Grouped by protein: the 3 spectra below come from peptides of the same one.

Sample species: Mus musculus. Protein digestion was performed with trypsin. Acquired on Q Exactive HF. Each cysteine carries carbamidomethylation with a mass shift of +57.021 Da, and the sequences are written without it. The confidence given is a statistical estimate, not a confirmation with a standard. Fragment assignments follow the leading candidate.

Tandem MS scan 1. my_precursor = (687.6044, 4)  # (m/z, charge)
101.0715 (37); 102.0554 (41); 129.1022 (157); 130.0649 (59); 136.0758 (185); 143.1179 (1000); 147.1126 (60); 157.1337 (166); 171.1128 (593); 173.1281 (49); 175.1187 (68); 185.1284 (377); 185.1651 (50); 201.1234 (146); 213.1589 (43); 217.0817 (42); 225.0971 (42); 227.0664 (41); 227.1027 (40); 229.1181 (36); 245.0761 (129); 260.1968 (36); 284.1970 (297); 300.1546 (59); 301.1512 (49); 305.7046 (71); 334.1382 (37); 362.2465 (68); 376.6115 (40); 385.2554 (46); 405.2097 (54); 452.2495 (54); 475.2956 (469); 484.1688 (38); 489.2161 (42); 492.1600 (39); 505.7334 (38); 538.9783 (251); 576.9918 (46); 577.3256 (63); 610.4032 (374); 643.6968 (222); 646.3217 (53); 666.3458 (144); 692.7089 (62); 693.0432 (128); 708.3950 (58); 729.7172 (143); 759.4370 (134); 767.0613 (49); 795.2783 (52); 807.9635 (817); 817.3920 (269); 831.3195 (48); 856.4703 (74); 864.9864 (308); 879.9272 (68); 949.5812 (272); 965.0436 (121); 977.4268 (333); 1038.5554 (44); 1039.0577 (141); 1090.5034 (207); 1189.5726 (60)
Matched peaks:
101.0715  immonium Q
102.0554  immonium E
143.1179  a2
171.1128  b2
173.1281  int. TV-CO
175.1187  y1
201.1234  int. TV
217.0817  int. ED-CO
227.0664  int. ED-H2O
227.1027  int. PE
229.1181  int. VE
245.0761  int. ED
300.1546  b3
305.7046  y5++
362.2465  y6++
385.2554  y3
452.2495  int. PPEK
475.2956  y8++
538.9783  y14+++
576.9918  y15+++
577.3256  y15+++ 13C
610.4032  y5
643.6968  y17+++
666.3458  int. PPEKVD
692.7089  y18+++
693.0432  y18+++ 13C
759.4370  y13++
807.9635  y14++
856.4703  y15-NH3++
864.9864  y15++
949.5812  y8
965.0436  y17++
1038.5554  y18++
Peptide call: AVEDEQM(ox)TVNPPEKVDPELPKPLR [firm, 99%]
Likely co-fragmented peptide: AIVICPTDEDLK/2 at m/z 687.35, with y1 147.1126, b2 185.1284, y2 260.1968, b3 284.1970, y7 817.3920, y8 977.4268, y9 1090.5034, y10 1189.5726

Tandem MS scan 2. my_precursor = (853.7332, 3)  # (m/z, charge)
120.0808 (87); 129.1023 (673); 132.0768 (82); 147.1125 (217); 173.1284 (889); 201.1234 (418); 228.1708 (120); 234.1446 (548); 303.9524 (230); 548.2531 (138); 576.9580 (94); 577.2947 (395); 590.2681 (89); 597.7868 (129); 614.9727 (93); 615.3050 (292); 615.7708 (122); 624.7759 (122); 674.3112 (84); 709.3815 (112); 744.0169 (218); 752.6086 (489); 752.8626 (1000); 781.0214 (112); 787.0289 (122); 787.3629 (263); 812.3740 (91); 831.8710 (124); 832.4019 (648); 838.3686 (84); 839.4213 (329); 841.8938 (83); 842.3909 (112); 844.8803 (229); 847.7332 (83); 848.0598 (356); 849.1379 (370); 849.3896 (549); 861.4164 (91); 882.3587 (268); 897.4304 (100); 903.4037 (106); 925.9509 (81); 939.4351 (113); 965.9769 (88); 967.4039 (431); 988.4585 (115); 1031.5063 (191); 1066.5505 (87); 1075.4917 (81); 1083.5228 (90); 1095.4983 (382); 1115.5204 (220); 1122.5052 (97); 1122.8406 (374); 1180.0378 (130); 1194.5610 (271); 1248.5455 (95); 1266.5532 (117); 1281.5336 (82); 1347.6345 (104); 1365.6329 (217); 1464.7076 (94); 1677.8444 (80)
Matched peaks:
129.1023  y1-H2O
147.1125  y1
173.1284  a2
201.1234  b2
228.1708  int. VK
234.1446  y2
548.2531  y9++
590.2681  b11++
597.7868  y10++
624.7759  b12-H2O++
674.3112  b13-H2O++
744.0169  y20+++
787.0289  y21+++
787.3629  y21+++ 13C
832.4019  prec-CH4SO+++
838.3686  y7
839.4213  y15++
847.7332  prec-H2O+++
848.0598  prec-NH3+++
861.4164  b16++
882.3587  b8
903.4037  y8-CH4SO
925.9509  b17++
967.4039  y8
1031.5063  y9-CH4SO
1083.5228  y20-CH4SO++
1095.4983  y9
1115.5204  y20++
1180.0378  y21++
1194.5610  y10
1248.5455  b12-H2O
1266.5532  b12
1365.6329  b13
1464.7076  b14
1677.8444  y15
Peptide call: SLEGENHDPLSSVVKEEQM(ox)AESK [firm, 99%]

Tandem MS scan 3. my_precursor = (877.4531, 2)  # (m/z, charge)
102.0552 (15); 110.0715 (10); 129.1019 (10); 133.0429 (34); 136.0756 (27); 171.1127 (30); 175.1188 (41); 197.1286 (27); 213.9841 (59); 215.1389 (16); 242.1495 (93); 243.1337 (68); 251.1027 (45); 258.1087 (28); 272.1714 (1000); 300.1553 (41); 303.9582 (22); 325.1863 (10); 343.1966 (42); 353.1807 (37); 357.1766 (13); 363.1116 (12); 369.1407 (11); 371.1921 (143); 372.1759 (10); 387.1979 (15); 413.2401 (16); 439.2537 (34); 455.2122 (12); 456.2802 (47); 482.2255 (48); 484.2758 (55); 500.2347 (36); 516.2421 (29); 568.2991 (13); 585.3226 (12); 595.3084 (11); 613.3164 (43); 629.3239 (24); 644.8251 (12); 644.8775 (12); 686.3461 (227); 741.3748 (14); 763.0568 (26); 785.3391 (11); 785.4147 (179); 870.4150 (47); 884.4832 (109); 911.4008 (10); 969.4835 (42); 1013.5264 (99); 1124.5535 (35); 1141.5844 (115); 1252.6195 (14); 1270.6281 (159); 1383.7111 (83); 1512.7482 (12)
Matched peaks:
102.0552  immonium E
171.1127  int. GL
175.1188  y1
215.1389  int. LE-CO
242.1495  b3
243.1337  int. LE
258.1087  int. EQ
272.1714  y2
300.1553  int. GLE
343.1966  a4
353.1807  b4-H2O
357.1766  int. QEV
371.1921  b4
372.1759  int. ELE
387.1979  y3
413.2401  int. GLEL
455.2122  int. LEDP
456.2802  a5
484.2758  b5
500.2347  int. ELEQ
516.2421  y4
585.3226  a6
595.3084  b6-H2O
613.3164  b6
629.3239  y5
686.3461  y6
741.3748  b7
785.4147  y7
870.4150  b8
884.4832  y8
969.4835  b9
1013.5264  y9
1124.5535  y10-NH3
1141.5844  y10
1252.6195  y11-H2O
1270.6281  y11
1383.7111  y12
1512.7482  y13
Peptide call: AGLELEQEVVGLEDPR [firm, 99%]

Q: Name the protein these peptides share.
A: Nestin (Nes, Q6P5H2).